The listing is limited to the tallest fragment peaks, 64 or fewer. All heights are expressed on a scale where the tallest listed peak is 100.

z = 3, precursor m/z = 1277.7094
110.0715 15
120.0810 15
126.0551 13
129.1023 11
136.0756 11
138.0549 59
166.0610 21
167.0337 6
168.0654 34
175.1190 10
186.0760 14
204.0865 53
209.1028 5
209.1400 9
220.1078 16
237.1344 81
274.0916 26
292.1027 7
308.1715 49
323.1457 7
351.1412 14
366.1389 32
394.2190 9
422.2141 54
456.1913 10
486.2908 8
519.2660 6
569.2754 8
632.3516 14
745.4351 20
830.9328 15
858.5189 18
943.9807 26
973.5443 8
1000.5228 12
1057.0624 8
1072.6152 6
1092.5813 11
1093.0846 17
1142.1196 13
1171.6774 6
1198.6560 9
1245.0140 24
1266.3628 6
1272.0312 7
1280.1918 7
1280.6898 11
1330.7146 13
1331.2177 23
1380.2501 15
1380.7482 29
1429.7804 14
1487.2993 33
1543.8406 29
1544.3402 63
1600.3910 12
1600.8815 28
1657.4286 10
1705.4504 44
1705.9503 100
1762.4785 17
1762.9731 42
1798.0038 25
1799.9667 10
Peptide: VHANPLLIDVVTYLVALIPEPSAQQLREIFNMAR (prob. 0.99)
Modifications: none | Chemical formula: C175H284N46O48S | Mass error: +3.8 ppm | Organism: Homo sapiens
Interpreted peaks: 110.0715 -> immonium H | 120.0810 -> immonium F | 136.0756 -> immonium Y | 175.1190 -> y(1) | 209.1028 -> internal HA | 209.1400 -> a(2) | 237.1344 -> b(2) | 308.1715 -> b(3) | 323.1457 -> internal HAN | 394.2190 -> a(4) | 422.2141 -> b(4) | 519.2660 -> b(5) | 632.3516 -> b(6) | 745.4351 -> b(7) | 830.9328 -> y(14) 2+ | 858.5189 -> b(8) | 943.9807 -> y(16) 2+ | 973.5443 -> b(9) | 1000.5228 -> y(17) 2+ | 1057.0624 -> y(18) 2+ | 1072.6152 -> b(10) | 1092.5813 -> y(19) 2+ | 1093.0846 -> y(19) 2+ isotope | 1142.1196 -> y(20) 2+ | 1171.6774 -> b(11) | 1198.6560 -> y(21) 2+ | 1272.0312 -> precursor-NH3 3+ | 1280.1918 -> y(22) 2+ | 1280.6898 -> y(22) 2+ isotope | 1330.7146 -> y(23) 2+ | 1331.2177 -> y(23) 2+ isotope | 1380.2501 -> y(24) 2+ | 1380.7482 -> y(24) 2+ isotope | 1429.7804 -> y(25) 2+ | 1487.2993 -> y(26) 2+ | 1543.8406 -> y(27) 2+ | 1544.3402 -> y(27) 2+ isotope | 1600.3910 -> y(28) 2+ | 1600.8815 -> y(28) 2+ isotope | 1705.4504 -> y(30) 2+ | 1705.9503 -> y(30) 2+ isotope | 1762.4785 -> y(31) 2+ | 1762.9731 -> y(31) 2+ isotope | 1798.0038 -> y(32) 2+

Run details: Source species: Homo sapiens. Sample conditions: material: blood plasma; clinical group: obesity; extract: undepleted plasma digest. The protein sample was treated with trypsin for digestion. Dissociation method: HCD.